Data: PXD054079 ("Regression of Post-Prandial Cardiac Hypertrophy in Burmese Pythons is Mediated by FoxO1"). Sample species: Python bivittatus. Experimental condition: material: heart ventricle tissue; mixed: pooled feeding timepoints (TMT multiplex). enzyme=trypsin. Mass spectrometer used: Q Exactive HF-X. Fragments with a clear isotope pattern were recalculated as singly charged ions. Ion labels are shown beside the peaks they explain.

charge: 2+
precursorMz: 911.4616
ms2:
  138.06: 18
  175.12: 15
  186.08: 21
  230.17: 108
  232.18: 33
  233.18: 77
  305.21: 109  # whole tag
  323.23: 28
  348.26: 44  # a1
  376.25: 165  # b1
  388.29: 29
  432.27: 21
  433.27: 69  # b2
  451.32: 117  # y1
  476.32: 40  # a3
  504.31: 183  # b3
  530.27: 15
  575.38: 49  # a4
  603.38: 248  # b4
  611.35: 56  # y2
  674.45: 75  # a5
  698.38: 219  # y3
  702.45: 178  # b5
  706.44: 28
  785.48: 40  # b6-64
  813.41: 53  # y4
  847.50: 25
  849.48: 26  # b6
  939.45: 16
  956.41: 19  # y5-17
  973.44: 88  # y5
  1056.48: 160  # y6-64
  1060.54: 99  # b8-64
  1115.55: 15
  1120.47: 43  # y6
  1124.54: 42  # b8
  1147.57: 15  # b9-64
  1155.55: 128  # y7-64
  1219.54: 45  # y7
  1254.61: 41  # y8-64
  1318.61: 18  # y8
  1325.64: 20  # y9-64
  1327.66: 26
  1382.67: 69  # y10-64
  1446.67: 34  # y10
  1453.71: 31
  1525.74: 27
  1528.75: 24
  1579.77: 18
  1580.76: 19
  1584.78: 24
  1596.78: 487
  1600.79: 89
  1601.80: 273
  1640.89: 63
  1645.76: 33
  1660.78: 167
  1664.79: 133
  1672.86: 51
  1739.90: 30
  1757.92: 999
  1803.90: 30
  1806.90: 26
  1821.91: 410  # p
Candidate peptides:
- (+304.21)-AGAVVM(+15.99)C(+57.02)DSC(+57.02)K(+304.21): 0.99
Mods: a TMTpro tag on the N-terminus, oxidation on M6, carbamidomethylation on C7, carbamidomethylation on C10 and a TMTpro tag on K11
Monoisotopic mass: 1820.9080 Da
Matched intensity: 49%
Cleavages seen: 10 of 10
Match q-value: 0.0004
Protein: Transcription intermediary factor 1-beta isoform X1 (TRIM28, A0A9F2WBQ6)
Organism: Python bivittatus